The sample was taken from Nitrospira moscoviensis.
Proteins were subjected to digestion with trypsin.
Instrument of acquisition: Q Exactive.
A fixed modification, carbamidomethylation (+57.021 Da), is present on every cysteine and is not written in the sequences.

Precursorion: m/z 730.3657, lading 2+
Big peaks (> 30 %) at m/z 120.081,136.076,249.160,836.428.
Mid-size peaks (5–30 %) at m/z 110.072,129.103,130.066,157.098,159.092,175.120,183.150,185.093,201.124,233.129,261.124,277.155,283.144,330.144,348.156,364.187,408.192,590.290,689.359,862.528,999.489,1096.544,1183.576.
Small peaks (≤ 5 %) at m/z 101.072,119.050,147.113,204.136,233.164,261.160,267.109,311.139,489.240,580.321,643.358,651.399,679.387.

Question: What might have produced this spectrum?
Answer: YISPYFVTNAER
Assignment confidence: confident, 99%

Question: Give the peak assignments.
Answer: 120.081 [immonium F], 136.076 [immonium Y], 157.098 [internal SP-CO], 175.120 [y1], 185.093 [internal SP], 201.124 [internal IS], 233.129 [internal PY-CO], 249.160 [a2], 261.124 [internal PY], 277.155 [b2], 283.144 [internal YF-CO], 311.139 [internal YF], 330.144 [internal SPY-H2O], 348.156 [internal SPY], 364.187 [b3], 408.192 [internal PYF], 489.240 [y4], 590.290 [y5], 689.359 [y6], 836.428 [y7], 999.489 [y8], 1096.544 [y9], 1183.576 [y10]